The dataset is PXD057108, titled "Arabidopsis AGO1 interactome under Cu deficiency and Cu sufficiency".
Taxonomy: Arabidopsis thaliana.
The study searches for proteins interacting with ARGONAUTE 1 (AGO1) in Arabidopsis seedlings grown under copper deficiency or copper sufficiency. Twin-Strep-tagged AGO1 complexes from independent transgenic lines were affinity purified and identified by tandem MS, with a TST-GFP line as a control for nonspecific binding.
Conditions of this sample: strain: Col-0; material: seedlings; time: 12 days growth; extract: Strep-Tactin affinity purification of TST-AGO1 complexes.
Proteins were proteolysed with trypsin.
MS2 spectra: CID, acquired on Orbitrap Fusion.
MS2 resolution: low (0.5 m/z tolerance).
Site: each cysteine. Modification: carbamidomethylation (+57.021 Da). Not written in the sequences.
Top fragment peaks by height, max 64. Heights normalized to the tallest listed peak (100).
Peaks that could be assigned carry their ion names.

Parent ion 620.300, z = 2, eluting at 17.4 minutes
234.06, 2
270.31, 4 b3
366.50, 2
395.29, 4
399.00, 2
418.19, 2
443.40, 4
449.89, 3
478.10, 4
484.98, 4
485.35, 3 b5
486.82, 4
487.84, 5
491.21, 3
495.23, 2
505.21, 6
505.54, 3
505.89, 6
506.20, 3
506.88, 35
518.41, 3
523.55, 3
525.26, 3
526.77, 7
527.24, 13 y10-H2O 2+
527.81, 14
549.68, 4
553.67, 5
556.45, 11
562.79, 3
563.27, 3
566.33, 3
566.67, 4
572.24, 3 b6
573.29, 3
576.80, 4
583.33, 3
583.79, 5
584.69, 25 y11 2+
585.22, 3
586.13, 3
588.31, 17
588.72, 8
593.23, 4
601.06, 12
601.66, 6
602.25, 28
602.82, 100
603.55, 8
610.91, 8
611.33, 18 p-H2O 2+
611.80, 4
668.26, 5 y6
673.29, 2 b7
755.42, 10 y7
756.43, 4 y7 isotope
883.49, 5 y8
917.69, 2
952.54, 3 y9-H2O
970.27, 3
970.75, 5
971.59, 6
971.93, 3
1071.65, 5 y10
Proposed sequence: APTSQSTVM(ox)SSK
How sure: 0.99
Close rivals: none found
PTMs: oxidation on M9 | Elemental formula: C49H86N14O21S | Monoisotopic mass: 1238.5813 Da | Matched intensity: 21% | Backbone bonds with an ion: 7 of 11 | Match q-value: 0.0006 | Precursor neutral mass: 1238.585 Da | Residues whose order the peaks leave open: V8-K12